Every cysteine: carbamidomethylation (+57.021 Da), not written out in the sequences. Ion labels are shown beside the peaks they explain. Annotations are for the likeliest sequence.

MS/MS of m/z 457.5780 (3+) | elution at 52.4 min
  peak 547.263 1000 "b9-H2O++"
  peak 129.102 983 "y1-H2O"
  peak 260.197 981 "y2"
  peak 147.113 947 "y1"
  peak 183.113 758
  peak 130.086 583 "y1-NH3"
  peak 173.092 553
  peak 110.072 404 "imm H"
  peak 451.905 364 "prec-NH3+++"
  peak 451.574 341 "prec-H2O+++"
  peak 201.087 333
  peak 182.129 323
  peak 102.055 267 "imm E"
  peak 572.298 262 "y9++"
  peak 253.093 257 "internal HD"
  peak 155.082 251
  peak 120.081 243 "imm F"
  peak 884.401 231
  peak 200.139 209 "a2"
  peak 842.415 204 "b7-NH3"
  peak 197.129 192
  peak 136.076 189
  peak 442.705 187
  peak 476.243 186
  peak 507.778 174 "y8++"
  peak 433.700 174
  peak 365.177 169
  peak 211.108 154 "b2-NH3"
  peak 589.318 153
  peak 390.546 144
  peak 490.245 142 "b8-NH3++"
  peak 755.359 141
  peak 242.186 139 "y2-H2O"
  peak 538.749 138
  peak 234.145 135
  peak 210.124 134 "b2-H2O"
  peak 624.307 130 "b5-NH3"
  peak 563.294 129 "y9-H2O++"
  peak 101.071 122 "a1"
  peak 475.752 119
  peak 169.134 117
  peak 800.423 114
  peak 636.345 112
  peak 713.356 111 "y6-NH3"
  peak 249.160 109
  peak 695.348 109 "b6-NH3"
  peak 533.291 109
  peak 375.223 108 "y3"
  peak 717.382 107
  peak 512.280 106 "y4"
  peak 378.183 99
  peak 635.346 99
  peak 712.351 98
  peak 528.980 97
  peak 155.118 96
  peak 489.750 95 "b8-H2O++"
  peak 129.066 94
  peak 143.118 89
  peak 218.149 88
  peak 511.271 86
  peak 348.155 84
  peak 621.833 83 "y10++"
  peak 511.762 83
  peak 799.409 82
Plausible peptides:
- QVEQRAFHDLK	99%
Modified residues: none
Chemical formula: C60H95N19O18
Mass error: +1.4 ppm
Intensity explained: 59%
Protein: Integrin beta-4 (ITGB4, P16144)
Location: 905-915
Species: Homo sapiens
Observed mass: 1369.712 Da
Order not shown by the fragments: Q4-F7

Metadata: In terms of species, the sample is from Homo sapiens. The sample: material: colorectal tissue, microdissected cells (FFPE); clinical group: adenoma. The protease used was trypsin. Fragmentation was carried out by HCD.